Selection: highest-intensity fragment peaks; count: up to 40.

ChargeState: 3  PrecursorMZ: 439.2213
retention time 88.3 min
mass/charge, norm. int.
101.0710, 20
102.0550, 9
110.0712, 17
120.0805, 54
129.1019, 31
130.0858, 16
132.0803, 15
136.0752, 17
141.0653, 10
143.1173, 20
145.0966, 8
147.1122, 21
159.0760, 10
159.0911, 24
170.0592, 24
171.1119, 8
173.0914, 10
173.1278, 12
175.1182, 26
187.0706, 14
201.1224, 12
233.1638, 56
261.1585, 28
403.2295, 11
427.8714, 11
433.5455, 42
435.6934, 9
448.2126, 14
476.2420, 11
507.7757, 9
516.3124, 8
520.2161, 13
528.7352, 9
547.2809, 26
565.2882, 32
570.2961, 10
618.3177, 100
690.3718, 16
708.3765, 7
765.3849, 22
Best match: WDRFEQHGIK
ID confidence: probable
Alternative assignments: none found
Modifications: none; Precursor error: -3.7 ppm; Explained intensity: 36%; Cleavages seen: 4 of 9; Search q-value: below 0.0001; Order not fixed by the main ion series: R3-G8
Fragment assignments:
- y1, 147.1122
- y8(2+), 507.7757
- y9(2+), 565.2882
- b8(2+), 528.7352
- y1-H2O, 129.1019
- y1-NH3, 130.0858
- b8-NH3(2+), 520.2161
- precursor-NH3(3+), 433.5455
- Q immonium, 101.0710
- E immonium, 102.0550
- H immonium, 110.0712
- F immonium, 120.0805
- W immonium, 159.0911

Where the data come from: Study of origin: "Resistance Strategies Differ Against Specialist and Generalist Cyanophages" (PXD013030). Sample details: organism: Synechococcus; treatment: cyanophage infection. Protein cleavage by trypsin. The measurements used Q Exactive as the mass spectrometer and HCD for fragmentation.